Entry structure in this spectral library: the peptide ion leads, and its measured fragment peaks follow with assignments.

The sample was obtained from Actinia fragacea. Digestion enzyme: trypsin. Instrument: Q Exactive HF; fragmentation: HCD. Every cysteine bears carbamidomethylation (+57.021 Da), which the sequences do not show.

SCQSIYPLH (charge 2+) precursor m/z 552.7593
[101.071]=16 imm Q,
[102.055]=6,
[105.066]=16,
[110.071]=26 imm H,
[120.080]=11,
[129.065]=3,
[129.102]=21,
[130.086]=4,
[131.081]=12,
[133.042]=3 imm C(cam),
[136.075]=56 imm Y,
[141.065]=3,
[143.117]=3,
[147.112]=8,
[155.081]=4,
[156.076]=26 y1,
[159.076]=9,
[171.112]=3,
[173.127]=3,
[175.118]=10,
[183.148]=4,
[185.091]=4,
[185.128]=3,
[186.123]=3,
[201.122]=7,
[204.133]=5,
[211.143]=3,
[213.032]=4,
[213.085]=3,
[215.138]=4,
[220.074]=4 a2,
[229.119]=4,
[229.154]=100,
[240.133]=5,
[245.127]=3,
[248.069]=10 b2,
[251.149]=3 y2-H2O,
[269.105]=3,
[269.159]=3 y2,
[274.186]=9,
[303.176]=3,
[304.128]=4,
[305.131]=4,
[306.133]=5,
[320.159]=3,
[351.201]=5,
[366.211]=18 y3,
[392.215]=4,
[393.220]=7,
[394.222]=13,
[438.269]=3,
[504.274]=6,
[511.225]=3,
[529.274]=9 y4,
[617.358]=15,
[620.834]=7,
[682.837]=3,
[685.376]=3,
[717.371]=4,
[729.385]=3 y6,
[730.444]=7,
[840.417]=3 y7-NH3,
[867.498]=4,
[1007.504]=3
Est. probability: 0.99